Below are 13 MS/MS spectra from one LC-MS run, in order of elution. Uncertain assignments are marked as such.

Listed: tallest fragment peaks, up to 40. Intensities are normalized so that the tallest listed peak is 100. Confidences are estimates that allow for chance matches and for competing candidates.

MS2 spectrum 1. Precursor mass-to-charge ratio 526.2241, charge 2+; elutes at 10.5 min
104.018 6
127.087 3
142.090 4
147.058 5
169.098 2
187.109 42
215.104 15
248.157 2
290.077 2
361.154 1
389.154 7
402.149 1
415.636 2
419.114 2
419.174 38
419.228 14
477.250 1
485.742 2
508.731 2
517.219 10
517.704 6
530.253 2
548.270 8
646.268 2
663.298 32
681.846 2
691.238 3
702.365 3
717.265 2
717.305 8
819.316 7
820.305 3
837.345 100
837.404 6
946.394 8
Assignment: DVC[+71.0371]DEGNTK - 90%
Taxon: Bos taurus
Marked peaks:
104.018 6 ?
127.087 3 ?
142.090 4 ?
147.058 5 ?
169.098 2 ?
187.109 42 a2
215.104 15 b2
248.157 2 ?
290.077 2 ?
361.154 1 a3
389.154 7 b3
402.149 1 ?
415.636 2 ?
419.114 2 ?
419.174 38 y7++
419.228 14 y4
477.250 1 ?
485.742 2 ?
508.731 2 ?
517.219 10 parent-H2O++
517.704 6 ?
530.253 2 ?
548.270 8 y5
646.268 2 y6-NH3
663.298 32 y6
681.846 2 ?
691.238 3 ?
702.365 3 ?
717.265 2 ?
717.305 8 ?
819.316 7 ?
820.305 3 ?
837.345 100 y7
837.404 6 ?
946.394 8 ?

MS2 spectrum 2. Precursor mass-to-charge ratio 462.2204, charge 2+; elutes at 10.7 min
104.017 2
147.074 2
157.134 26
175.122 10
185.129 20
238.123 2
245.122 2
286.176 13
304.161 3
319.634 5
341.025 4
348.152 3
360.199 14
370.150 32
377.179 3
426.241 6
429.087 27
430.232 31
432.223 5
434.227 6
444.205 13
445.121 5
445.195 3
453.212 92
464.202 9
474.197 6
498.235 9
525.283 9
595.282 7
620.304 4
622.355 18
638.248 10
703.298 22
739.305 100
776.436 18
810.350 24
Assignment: LATC[+71.0371]SSDR - 90%
Taxon: Homo sapiens
Marked peaks:
104.017 2 ?
147.074 2 ?
157.134 26 a2
175.122 10 y1
185.129 20 b2
238.123 2 ?
245.122 2 ?
286.176 13 b3
304.161 3 ?
319.634 5 y5++
341.025 4 ?
348.152 3 ?
360.199 14 ?
370.150 32 y6++
377.179 3 y3
426.241 6 ?
429.087 27 ?
430.232 31 ?
432.223 5 ?
434.227 6 ?
444.205 13 ?
445.121 5 ?
445.195 3 ?
453.212 92 parent-H2O++
464.202 9 y4
474.197 6 ?
498.235 9 ?
525.283 9 ?
595.282 7 ?
620.304 4 ?
622.355 18 ?
638.248 10 y5
703.298 22 ?
739.305 100 y6
776.436 18 ?
810.350 24 y7

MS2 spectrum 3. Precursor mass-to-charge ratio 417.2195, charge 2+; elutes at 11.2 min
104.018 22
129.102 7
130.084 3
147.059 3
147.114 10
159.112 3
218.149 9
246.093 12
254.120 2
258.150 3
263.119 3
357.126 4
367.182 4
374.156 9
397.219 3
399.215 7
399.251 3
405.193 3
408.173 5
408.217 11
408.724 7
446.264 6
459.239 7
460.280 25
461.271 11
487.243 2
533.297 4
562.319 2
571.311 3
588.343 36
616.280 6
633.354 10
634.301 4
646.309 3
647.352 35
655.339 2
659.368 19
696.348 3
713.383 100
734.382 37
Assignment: C[+71.0371]AQIEAK - 90%
Taxon: Homo sapiens
Marked peaks:
104.018 22 ?
129.102 7 y1-H2O
130.084 3 y1-NH3
147.059 3 a1
147.114 10 y1
159.112 3 ?
218.149 9 y2
246.093 12 b2
254.120 2 ?
258.150 3 ?
263.119 3 ?
357.126 4 b3-NH3
367.182 4 ?
374.156 9 b3
397.219 3 ?
399.215 7 ?
399.251 3 ?
405.193 3 ?
408.173 5 ?
408.217 11 parent-H2O++
408.724 7 ?
446.264 6 ?
459.239 7 a4
460.280 25 y4
461.271 11 ?
487.243 2 b4
533.297 4 ?
562.319 2 ?
571.311 3 y5-NH3
588.343 36 y5
616.280 6 b5
633.354 10 ?
634.301 4 ?
646.309 3 ?
647.352 35 ?
655.339 2 ?
659.368 19 y6
696.348 3 ?
713.383 100 ?
734.382 37 ?

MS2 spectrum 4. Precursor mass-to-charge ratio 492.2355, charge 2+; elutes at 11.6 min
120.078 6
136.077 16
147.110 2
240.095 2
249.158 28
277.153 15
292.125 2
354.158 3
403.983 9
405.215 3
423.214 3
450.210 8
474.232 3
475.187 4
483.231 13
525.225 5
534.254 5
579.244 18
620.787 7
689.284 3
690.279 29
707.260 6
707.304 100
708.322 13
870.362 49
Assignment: LYQEC[+71.0371]EK - 90%
Marked peaks:
120.078 6 ?
136.077 16 Imm-Y
147.110 2 y1
240.095 2 ?
249.158 28 a2
277.153 15 b2
292.125 2 ?
354.158 3 y5++
403.983 9 ?
405.215 3 b3
423.214 3 ?
450.210 8 y3
474.232 3 ?
475.187 4 ?
483.231 13 parent-H2O++
525.225 5 ?
534.254 5 b4
579.244 18 y4
620.787 7 ?
689.284 3 y5-H2O
690.279 29 b5-H2O
707.260 6 ?
707.304 100 y5
708.322 13 ?
870.362 49 y6

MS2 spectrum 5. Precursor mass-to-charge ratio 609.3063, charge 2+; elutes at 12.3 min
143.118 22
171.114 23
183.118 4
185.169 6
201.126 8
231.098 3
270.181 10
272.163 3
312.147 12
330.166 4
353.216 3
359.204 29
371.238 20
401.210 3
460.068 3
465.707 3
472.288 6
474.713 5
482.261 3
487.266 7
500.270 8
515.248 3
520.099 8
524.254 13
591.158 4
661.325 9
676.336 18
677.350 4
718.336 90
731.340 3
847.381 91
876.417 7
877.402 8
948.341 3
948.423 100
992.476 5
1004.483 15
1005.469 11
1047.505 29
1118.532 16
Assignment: VAVTEGC[+71.0371]QPSR - 90%
Taxon: Homo sapiens
Marked peaks:
143.118 22 a2
171.114 23 b2
183.118 4 ?
185.169 6 ?
201.126 8 int(VT)
231.098 3 int(TE)
270.181 10 b3
272.163 3 int(AVT)
312.147 12 ?
330.166 4 int(VTE)
353.216 3 b4-H2O
359.204 29 y3
371.238 20 b4
401.210 3 ?
460.068 3 ?
465.707 3 y8-H2O++
472.288 6 ?
474.713 5 y8++
482.261 3 b5-H2O
487.266 7 y4
500.270 8 b5
515.248 3 y9-H2O++
520.099 8 ?
524.254 13 y9++
591.158 4 ?
661.325 9 y5
676.336 18 ?
677.350 4 ?
718.336 90 y6
731.340 3 b7
847.381 91 y7
876.417 7 ?
877.402 8 ?
948.341 3 ?
948.423 100 y8
992.476 5 ?
1004.483 15 ?
1005.469 11 ?
1047.505 29 y9
1118.532 16 y10

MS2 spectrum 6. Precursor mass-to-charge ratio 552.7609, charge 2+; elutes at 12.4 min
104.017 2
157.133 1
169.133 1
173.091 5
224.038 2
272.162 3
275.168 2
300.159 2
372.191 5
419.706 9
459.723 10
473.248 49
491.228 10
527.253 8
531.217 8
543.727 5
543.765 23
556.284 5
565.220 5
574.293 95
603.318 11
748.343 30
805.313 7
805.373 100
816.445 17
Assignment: ADIGC[+71.0371]TPGSGR - 90%
Taxon: Bos taurus
Marked peaks:
104.017 2 ?
157.133 1 ?
169.133 1 ?
173.091 5 ?
224.038 2 ?
272.162 3 a3
275.168 2 ?
300.159 2 b3
372.191 5 ?
419.706 9 ?
459.723 10 y9++
473.248 49 y5
491.228 10 ?
527.253 8 ?
531.217 8 b5
543.727 5 ?
543.765 23 ?
556.284 5 y6-H2O
565.220 5 ?
574.293 95 y6
603.318 11 ?
748.343 30 y7
805.313 7 ?
805.373 100 y8
816.445 17 ?

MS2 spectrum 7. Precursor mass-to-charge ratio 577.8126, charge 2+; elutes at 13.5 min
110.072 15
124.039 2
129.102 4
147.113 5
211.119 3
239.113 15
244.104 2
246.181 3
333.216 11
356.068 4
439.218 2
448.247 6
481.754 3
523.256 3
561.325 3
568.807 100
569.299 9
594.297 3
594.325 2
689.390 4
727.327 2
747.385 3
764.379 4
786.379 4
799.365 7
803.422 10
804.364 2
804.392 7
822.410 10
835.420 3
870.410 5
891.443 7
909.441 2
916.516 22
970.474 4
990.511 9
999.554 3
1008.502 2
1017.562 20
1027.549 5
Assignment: HTLNQIDSVK - 99%
Chemical formula: C49H83N15O17
Error: +1.3 ppm
Explained intensity: 83%
Backbone bonds with an ion: 9 of 9
Taxon: Bos taurus
Residues whose order the peaks leave open: none
Marked peaks:
110.072 15 Imm-H
124.039 2 ?
129.102 4 y1-H2O
147.113 5 y1
211.119 3 a2
239.113 15 b2
244.104 2 ?
246.181 3 y2
333.216 11 y3
356.068 4 ?
439.218 2 ?
448.247 6 y4
481.754 3 ?
523.256 3 ?
561.325 3 y5
568.807 100 parent-H2O++
569.299 9 parent-NH3++
594.297 3 b5
594.325 2 ?
689.390 4 y6
727.327 2 ?
747.385 3 ?
764.379 4 ?
786.379 4 ?
799.365 7 ?
803.422 10 y7
804.364 2 ?
804.392 7 b7-H2O
822.410 10 b7
835.420 3 ?
870.410 5 ?
891.443 7 b8-H2O
909.441 2 b8
916.516 22 y8
970.474 4 ?
990.511 9 b9-H2O
999.554 3 y9-H2O
1008.502 2 b9
1017.562 20 y9
1027.549 5 ?

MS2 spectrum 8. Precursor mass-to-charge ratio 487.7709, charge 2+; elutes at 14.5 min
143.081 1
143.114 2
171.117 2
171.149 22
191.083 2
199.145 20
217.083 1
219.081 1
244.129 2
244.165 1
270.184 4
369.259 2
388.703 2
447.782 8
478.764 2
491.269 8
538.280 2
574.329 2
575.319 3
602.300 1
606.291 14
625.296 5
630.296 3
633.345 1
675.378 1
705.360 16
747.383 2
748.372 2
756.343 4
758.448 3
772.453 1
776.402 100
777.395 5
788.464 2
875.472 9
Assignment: VVAVDC[+71.0371]GIK - 90%
Taxon: Homo sapiens
Marked peaks:
143.081 1 ?
143.114 2 ?
171.117 2 ?
171.149 22 a2
191.083 2 ?
199.145 20 b2
217.083 1 ?
219.081 1 ?
244.129 2 ?
244.165 1 ?
270.184 4 b3
369.259 2 b4
388.703 2 y7++
447.782 8 ?
478.764 2 parent-H2O++
491.269 8 y4
538.280 2 ?
574.329 2 ?
575.319 3 ?
602.300 1 ?
606.291 14 y5
625.296 5 ?
630.296 3 ?
633.345 1 ?
675.378 1 ?
705.360 16 y6
747.383 2 ?
748.372 2 ?
756.343 4 ?
758.448 3 ?
772.453 1 ?
776.402 100 y7
777.395 5 ?
788.464 2 ?
875.472 9 y8

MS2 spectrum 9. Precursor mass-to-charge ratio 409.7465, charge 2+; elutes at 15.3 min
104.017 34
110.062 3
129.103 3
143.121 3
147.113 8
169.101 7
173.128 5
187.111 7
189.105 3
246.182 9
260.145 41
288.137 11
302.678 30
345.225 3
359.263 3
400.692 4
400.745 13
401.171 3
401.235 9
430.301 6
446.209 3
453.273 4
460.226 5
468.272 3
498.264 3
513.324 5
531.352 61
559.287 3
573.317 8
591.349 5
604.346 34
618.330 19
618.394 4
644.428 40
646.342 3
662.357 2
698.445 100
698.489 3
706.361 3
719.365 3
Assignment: C[+71.0371]LTAIVK - 90%
Taxon: Homo sapiens
Marked peaks:
104.017 34 ?
110.062 3 ?
129.103 3 y1-H2O
143.121 3 ?
147.113 8 y1
169.101 7 ?
173.128 5 ?
187.111 7 ?
189.105 3 ?
246.182 9 y2
260.145 41 a2
288.137 11 b2
302.678 30 ?
345.225 3 ?
359.263 3 y3
400.692 4 ?
400.745 13 parent-H2O++
401.171 3 ?
401.235 9 parent-NH3++
430.301 6 y4
446.209 3 ?
453.273 4 ?
460.226 5 b4
468.272 3 ?
498.264 3 ?
513.324 5 ?
531.352 61 y5
559.287 3 ?
573.317 8 b5
591.349 5 ?
604.346 34 ?
618.330 19 ?
618.394 4 ?
644.428 40 y6
646.342 3 ?
662.357 2 ?
698.445 100 ?
698.489 3 ?
706.361 3 ?
719.365 3 ?

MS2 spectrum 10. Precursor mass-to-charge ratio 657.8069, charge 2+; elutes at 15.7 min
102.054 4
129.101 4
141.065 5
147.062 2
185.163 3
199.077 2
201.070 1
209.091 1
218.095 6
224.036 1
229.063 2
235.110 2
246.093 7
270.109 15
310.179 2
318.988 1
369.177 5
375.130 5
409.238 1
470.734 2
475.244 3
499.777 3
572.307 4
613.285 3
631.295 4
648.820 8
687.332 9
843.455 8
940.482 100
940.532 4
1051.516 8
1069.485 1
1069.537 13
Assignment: AC[+71.0371]EPGVDYVYK - 90%
Marked peaks:
102.054 4 Imm-E
129.101 4 y1-H2O
141.065 5 ?
147.062 2 ?
185.163 3 ?
199.077 2 ?
201.070 1 ?
209.091 1 ?
218.095 6 a2
224.036 1 ?
229.063 2 ?
235.110 2 ?
246.093 7 b2
270.109 15 ?
310.179 2 y2
318.988 1 ?
369.177 5 int(PGVD)
375.130 5 b3
409.238 1 y3
470.734 2 y8++
475.244 3 ?
499.777 3 ?
572.307 4 y4
613.285 3 y10-H2O++
631.295 4 ?
648.820 8 ?
687.332 9 y5
843.455 8 ?
940.482 100 y8
940.532 4 ?
1051.516 8 y9-H2O
1069.485 1 ?
1069.537 13 y9

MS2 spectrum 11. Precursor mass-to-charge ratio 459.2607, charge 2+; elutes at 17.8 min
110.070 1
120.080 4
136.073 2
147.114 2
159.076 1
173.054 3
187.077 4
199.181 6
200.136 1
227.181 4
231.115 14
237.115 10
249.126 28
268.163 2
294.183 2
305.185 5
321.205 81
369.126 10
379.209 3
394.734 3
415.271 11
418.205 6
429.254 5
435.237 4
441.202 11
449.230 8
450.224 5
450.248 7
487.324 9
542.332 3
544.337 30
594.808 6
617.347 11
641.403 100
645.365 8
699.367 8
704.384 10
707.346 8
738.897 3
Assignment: EFPGLAGVK - 75%; or anything else - 25%
Marked peaks:
110.070 1 ?
120.080 4 Imm-F
136.073 2 ?
147.114 2 y1
159.076 1 ?
173.054 3 ?
187.077 4 ?
199.181 6 ?
200.136 1 ?
227.181 4 ?
231.115 14 ?
237.115 10 ?
249.126 28 a2
268.163 2 ?
294.183 2 ?
305.185 5 ?
321.205 81 y7++
369.126 10 ?
379.209 3 ?
394.734 3 y8++
415.271 11 ?
418.205 6 ?
429.254 5 ?
435.237 4 ?
441.202 11 ?
449.230 8 ?
450.224 5 ?
450.248 7 parent-H2O++
487.324 9 y5
542.332 3 ?
544.337 30 y6
594.808 6 ?
617.347 11 ?
641.403 100 y7
645.365 8 ?
699.367 8 ?
704.384 10 ?
707.346 8 ?
738.897 3 ?

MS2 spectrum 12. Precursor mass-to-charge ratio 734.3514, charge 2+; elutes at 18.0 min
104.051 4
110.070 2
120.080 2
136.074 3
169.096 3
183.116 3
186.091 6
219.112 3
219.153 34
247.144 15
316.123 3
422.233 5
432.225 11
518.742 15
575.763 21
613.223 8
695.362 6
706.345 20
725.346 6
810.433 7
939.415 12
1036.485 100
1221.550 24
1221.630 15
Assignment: VFANPEDC[+71.0371]VAFGK - 90%
Taxon: Homo sapiens
Marked peaks:
104.051 4 ?
110.070 2 ?
120.080 2 Imm-F
136.074 3 ?
169.096 3 ?
183.116 3 ?
186.091 6 ?
219.112 3 int(FA)
219.153 34 a2
247.144 15 b2
316.123 3 ?
422.233 5 y4
432.225 11 b4
518.742 15 y9++
575.763 21 y10++
613.223 8 ?
695.362 6 y6
706.345 20 ?
725.346 6 parent-H2O++
810.433 7 ?
939.415 12 y8
1036.485 100 y9
1221.550 24 y11
1221.630 15 ?

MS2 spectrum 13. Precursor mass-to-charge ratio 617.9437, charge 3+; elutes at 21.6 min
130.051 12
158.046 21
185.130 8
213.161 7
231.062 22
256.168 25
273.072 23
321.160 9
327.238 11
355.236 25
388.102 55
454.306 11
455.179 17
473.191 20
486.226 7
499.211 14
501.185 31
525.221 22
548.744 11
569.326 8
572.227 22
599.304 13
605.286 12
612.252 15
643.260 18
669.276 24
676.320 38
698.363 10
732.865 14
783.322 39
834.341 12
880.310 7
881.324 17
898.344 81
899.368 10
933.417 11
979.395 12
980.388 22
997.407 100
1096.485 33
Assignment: [+42.0106]-DDDIAALVVDNGSGM[+15.9949]C[+71.0371]K - 90%
Taxon: Homo sapiens
Marked peaks:
130.051 12 a1
158.046 21 b1
185.130 8 int(IA)
213.161 7 int(LV)
231.062 22 int(DD)
256.168 25 int(IAA)
273.072 23 b2
321.160 9 y2
327.238 11 ?
355.236 25 int(AALV)
388.102 55 b3
454.306 11 ?
455.179 17 ?
473.191 20 a4
486.226 7 ?
499.211 14 y9++
501.185 31 b4
525.221 22 y4
548.744 11 y10++
569.326 8 ?
572.227 22 b5
599.304 13 ?
605.286 12 y11++
612.252 15 y5
643.260 18 b6
669.276 24 y6
676.320 38 y13++
698.363 10 ?
732.865 14 y14++
783.322 39 y7
834.341 12 y8-CH4SO
880.310 7 ?
881.324 17 y8-NH3
898.344 81 y8
899.368 10 ?
933.417 11 y9-CH4SO
979.395 12 y9-H2O
980.388 22 y9-NH3
997.407 100 y9
1096.485 33 y10

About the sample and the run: Material from Homo sapiens was analysed. Digested with trypsin.